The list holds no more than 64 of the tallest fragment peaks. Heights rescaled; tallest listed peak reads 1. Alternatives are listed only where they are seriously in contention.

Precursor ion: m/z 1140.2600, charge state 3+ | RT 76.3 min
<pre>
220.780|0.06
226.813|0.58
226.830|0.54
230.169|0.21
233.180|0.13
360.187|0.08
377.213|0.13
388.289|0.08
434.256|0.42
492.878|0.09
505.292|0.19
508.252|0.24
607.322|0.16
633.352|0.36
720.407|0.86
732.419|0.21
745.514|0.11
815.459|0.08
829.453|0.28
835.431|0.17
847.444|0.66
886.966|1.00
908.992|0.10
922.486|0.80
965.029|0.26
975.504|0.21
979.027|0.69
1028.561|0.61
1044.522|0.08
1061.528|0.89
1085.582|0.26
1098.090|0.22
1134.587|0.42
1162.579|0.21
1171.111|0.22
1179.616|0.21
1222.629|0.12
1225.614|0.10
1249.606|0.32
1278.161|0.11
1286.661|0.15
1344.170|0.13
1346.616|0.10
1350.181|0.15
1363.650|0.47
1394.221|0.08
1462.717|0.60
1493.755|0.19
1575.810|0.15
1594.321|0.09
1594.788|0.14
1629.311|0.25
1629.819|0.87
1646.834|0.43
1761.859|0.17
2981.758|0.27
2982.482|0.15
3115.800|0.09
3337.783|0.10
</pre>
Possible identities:
1. [TMTpro]-EAQVDQSYK[TMTpro]DAIVNSTPEDIVMTTR	99%
Elemental formula: C134[13C]14H242N34[15N]4O51S | Error: -0.0 ppm | Source protein: 2-nitropropane dioxygenase (Bd2156, Q6ML62) | Location: 206-230 | Measured neutral mass: 3417.758 Da | Order not shown by the fragments: S7-K9, P17-E18, T23-R25
Annotation: 360.187 [y3-NH3], 377.213 [y3], 434.256 [b1], 505.292 [b2], 508.252 [y4], 607.322 [y5], 633.352 [b3], 720.407 [y6], 732.419 [b4], 829.453 [b9++], 835.431 [y7], 847.444 [b5], 886.966 [b10++], 922.486 [b11++], 975.504 [b6], 979.027 [b12++], 1028.561 [b13++], 1044.522 [b7-H2O], 1061.528 [y9], 1085.582 [b14++], 1134.587 [precursor-NH3+++], 1162.579 [y10], 1171.111 [b16-NH3++], 1179.616 [b16++], 1222.629 [y19++], 1249.606 [y11], 1278.161 [y20-NH3++], 1286.661 [y20++], 1344.170 [y21++], 1346.616 [y12-NH3], 1350.181 [b19++], 1363.650 [y12], 1462.717 [y13], 1575.810 [y14], 1629.819 [y15-NH3], 1646.834 [y15], 1761.859 [y16]

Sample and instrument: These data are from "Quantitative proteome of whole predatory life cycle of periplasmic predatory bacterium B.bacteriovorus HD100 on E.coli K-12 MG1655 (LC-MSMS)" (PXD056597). Sample source (organism): Bdellovibrio bacteriovorus HD100. Conditions of this sample: strain: HD100 and K-12 MG1655; material: cell pellet; genotype: wild type; medium: Ca/HEPES buffer. Cleavage enzyme: trypsin. Source instrument: Orbitrap Fusion Lumos.